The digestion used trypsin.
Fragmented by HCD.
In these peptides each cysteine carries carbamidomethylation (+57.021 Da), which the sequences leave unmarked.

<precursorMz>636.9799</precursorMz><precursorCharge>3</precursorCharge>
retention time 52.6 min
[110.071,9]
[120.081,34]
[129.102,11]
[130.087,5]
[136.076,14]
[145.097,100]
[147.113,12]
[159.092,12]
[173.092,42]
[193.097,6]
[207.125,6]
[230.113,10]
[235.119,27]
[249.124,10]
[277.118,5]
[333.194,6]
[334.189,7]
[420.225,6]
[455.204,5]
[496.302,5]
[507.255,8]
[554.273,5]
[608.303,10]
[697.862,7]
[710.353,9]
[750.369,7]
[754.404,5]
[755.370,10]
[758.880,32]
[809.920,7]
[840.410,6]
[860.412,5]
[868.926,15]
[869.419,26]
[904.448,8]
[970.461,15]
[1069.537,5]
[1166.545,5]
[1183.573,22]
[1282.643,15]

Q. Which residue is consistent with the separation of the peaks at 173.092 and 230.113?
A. For a gap of 57.021, the match is glycine (G), with residue mass 57.021.

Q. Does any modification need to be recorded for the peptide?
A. Modifications to report: none.

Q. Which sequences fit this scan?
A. TAGYPHVNVTNFTSSWK [99%]

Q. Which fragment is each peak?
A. [(147.113, "y1"), (333.194, "y2"), (420.225, "y3"), (507.255, "y4"), (608.303, "y5"), (755.370, "y6"), (869.419, "y7"), (970.461, "y8"), (1069.537, "y9"), (1183.573, "y10"), (1282.643, "y11"), (710.353, "y12^2"), (758.880, "y13^2"), (868.926, "y15^2"), (904.448, "y16^2"), (173.092, "b2"), (230.113, "b3"), (840.410, "b8"), (129.102, "y1-18"), (130.087, "y1-17"), (1166.545, "y10-17"), (750.369, "y13-17^2"), (860.412, "y15-17^2"), (145.097, "a2"), (207.125, "internal PH-28"), (235.119, "internal PH"), (249.124, "internal FT"), (334.189, "internal PHV"), (455.204, "internal GYPH"), (110.071, "H immonium"), (120.081, "F immonium"), (136.076, "Y immonium"), (159.092, "W immonium")]

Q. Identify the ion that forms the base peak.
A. Identity of m/z 145.097: a2 - the first 2 residues (TA), charge 1+, minus CO.

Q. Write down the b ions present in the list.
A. b2, b3 and b8.